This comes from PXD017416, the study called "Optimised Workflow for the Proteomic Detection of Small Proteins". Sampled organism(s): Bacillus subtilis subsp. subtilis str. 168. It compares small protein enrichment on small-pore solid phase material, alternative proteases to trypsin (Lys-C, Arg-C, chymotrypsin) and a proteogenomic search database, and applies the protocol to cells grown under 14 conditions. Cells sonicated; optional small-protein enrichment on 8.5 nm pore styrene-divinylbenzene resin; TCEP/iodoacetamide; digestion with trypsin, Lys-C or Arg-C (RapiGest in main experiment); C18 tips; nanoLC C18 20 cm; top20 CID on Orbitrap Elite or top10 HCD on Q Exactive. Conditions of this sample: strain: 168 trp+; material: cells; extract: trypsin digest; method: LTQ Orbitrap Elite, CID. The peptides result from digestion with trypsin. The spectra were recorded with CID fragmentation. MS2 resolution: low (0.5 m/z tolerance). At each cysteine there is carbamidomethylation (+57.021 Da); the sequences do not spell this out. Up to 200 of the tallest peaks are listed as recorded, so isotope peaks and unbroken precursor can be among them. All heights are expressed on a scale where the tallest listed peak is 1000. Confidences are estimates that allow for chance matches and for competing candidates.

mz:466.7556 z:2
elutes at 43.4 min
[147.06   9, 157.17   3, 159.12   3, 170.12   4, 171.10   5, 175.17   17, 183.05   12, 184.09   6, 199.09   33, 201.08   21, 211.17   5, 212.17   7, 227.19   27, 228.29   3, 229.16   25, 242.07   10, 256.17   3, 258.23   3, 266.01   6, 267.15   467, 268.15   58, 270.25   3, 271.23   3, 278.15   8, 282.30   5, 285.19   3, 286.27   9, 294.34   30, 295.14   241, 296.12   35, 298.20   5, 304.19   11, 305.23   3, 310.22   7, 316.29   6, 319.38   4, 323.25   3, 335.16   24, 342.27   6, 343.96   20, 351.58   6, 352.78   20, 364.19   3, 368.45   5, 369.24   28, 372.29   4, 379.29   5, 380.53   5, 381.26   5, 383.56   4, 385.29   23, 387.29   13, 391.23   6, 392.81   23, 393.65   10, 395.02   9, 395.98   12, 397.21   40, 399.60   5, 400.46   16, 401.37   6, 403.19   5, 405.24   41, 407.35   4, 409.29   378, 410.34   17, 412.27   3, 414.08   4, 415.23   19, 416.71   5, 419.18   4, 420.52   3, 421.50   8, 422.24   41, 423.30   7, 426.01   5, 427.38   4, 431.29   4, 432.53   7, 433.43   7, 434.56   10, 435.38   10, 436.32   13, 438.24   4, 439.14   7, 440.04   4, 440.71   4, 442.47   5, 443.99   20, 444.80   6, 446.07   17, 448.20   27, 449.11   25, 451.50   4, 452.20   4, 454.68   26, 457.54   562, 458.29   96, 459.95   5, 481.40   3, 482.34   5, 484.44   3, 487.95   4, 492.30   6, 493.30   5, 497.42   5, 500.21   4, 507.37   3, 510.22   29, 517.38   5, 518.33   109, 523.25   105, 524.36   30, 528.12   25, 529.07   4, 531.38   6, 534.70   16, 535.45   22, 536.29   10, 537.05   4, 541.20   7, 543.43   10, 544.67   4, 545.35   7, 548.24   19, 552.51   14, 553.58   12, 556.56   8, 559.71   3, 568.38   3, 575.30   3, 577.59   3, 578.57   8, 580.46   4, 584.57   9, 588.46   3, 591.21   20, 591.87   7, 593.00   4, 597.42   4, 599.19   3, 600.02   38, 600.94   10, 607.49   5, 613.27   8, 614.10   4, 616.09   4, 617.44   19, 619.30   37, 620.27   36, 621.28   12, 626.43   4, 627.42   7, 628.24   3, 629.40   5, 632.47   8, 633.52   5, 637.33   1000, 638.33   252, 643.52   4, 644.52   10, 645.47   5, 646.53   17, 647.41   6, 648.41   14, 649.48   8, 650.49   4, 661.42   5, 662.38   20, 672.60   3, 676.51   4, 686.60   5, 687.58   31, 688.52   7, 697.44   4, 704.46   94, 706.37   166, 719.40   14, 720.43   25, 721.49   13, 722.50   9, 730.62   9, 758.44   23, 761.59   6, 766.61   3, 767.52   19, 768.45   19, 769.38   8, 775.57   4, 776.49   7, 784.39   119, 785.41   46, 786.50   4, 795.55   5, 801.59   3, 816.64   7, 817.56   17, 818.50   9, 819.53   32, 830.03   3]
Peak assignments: y3 at 405.24; y4 at 518.33; y6 at 704.46; y7 at 819.53; b2 at 229.16; b7 at 758.44; b4-H2O at 397.21; b5-H2O at 510.22; a2 at 201.08; precursor-H2O++ at 457.54
Possible sequences:
1. LDSVITER (prob. 99%)
Formula: C39H69N11O15 | Share of listed intensity explained: 17% | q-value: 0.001 | Source protein: Uncharacterized protein YhzB (yhzB, O31588) | Protein positions: 5-12 | Organism: Bacillus subtilis | Measured neutral mass: 931.497 Da | Residues the ladder does not order: S3-V4, T6-E7